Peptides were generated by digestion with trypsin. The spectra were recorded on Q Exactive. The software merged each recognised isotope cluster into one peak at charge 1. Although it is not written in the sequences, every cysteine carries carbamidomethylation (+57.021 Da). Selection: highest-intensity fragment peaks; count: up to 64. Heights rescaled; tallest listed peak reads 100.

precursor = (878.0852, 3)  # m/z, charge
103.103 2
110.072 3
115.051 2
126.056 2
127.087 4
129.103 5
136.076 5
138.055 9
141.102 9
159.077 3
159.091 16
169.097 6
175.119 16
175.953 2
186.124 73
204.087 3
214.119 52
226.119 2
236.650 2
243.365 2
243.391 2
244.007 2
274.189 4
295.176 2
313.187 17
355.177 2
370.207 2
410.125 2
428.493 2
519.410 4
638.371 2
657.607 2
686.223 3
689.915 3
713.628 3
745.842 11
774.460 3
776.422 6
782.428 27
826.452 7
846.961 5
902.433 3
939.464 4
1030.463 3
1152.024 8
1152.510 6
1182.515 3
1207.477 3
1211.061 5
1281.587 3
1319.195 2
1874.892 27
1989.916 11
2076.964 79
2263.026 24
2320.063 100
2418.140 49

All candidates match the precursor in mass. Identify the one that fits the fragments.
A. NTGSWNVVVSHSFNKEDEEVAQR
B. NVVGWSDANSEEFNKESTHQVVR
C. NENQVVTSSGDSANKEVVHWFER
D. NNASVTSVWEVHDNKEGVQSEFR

Result: B, NVVGWSDANSEEFNKESTHQVVR. Matched b and y ions stand at 1 for A, 14 for B, 2 for C and 2 for D.

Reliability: very strong, 99%
Fragment assignments: 2320.063 -> y20, 2076.964 -> y18, 186.124 -> a2, 214.119 -> b2, 1874.892 -> y16, 2263.026 -> y19, 313.187 -> b3, 175.119 -> y1, 159.091 -> imm W, 1989.916 -> y17, 1152.024 -> y20-NH3^2+, 826.452 -> y7, 274.189 -> y2, 110.072 -> imm H, 1030.463 -> b10, 902.433 -> y15^2+, 370.207 -> b4, 638.371 -> y5, 295.176 -> b3-H2O